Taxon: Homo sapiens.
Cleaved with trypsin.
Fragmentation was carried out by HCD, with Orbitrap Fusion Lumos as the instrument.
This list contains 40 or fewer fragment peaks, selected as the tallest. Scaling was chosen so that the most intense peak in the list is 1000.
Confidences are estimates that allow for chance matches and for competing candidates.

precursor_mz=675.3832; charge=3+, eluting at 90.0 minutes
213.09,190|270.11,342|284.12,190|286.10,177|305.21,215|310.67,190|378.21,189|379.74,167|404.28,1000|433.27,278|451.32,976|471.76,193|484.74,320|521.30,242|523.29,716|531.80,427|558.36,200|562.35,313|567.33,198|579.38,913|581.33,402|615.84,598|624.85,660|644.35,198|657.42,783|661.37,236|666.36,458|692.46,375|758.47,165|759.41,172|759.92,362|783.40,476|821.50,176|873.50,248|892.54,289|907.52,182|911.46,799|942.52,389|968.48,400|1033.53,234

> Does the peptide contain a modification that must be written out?
Yes. To report: a TMTpro tag on the N-terminus, carbamidomethylation on C7 and a TMTpro tag on K13.

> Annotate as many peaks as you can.
305.21  whole tag
404.28  b1
451.32  y1
558.36  b3
562.35  y2-NH3
579.38  y2
657.42  b4
692.46  y3
758.47  b5
821.50  y4
873.50  b6
892.54  y5
1033.53  b7

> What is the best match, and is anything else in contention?
(+304.21)-VPGVTDC(+57.02)VAEIQK(+304.21)
Reliability: confident
Competing matches: none in contention

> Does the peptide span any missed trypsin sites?
None present.

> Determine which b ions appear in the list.
b1, b3, b4, b5, b6 and b7.